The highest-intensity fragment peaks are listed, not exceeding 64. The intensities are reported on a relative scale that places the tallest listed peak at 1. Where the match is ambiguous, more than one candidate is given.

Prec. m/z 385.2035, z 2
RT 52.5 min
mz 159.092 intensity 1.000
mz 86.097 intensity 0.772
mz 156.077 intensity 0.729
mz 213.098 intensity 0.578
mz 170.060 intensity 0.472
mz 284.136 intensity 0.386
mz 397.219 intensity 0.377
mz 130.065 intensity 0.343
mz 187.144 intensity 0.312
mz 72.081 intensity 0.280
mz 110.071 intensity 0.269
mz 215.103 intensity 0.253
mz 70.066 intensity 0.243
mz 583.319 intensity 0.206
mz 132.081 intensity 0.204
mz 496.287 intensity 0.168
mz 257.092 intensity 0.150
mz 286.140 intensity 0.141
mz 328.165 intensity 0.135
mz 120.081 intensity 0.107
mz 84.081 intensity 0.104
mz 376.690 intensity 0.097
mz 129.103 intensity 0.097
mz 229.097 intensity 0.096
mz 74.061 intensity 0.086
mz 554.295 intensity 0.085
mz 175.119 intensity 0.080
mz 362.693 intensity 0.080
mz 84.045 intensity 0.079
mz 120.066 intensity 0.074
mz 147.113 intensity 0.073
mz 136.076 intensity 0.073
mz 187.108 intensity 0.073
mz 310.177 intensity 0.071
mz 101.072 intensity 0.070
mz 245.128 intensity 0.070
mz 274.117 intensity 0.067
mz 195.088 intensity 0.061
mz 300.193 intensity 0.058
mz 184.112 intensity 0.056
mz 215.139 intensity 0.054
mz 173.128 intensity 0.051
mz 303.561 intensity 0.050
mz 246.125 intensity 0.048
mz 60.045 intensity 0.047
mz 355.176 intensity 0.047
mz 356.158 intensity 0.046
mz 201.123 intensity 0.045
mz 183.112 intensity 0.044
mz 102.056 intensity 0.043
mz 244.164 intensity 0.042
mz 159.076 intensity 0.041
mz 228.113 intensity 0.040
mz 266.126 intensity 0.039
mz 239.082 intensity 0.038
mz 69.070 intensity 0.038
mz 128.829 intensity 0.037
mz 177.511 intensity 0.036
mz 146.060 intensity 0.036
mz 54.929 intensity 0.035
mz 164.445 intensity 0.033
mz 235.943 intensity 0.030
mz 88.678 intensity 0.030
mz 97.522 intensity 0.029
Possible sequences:
- WSVLAGH - 99%
Precursor error: +0.7 ppm
Precursor neutral mass: 768.392 Da
Peptide ends: one end was not made by the enzyme
Residues whose order the peaks leave open: none
Fragment annotation:
- y(1) +H, 156.077
- y(2) +G, 213.098
- y(3) +A, 284.136
- y(4) +L, 397.219
- y(5) +V, 496.287
- y(6) +S, 583.319
- b(2) +WS, 274.117
- y(2)-H2O, 195.088
- y(3)-H2O, 266.126
- b(3)-H2O, 355.176
- a(2), 246.125
- prec-NH3++, 376.690
- int. SV, 187.108
- int. SVL, 300.193
- immonium S, 60.045
- immonium V, 72.081
- immonium L/I, 86.097
- immonium H, 110.071
- immonium W, 159.092

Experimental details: The sample material stems from Bos taurus. The sample: strain: German Holstein; material: kidney cortex and medulla; medium: total mixed ration, 15% crude protein. The peptides result from digestion with trypsin. Measured on Q Exactive HF.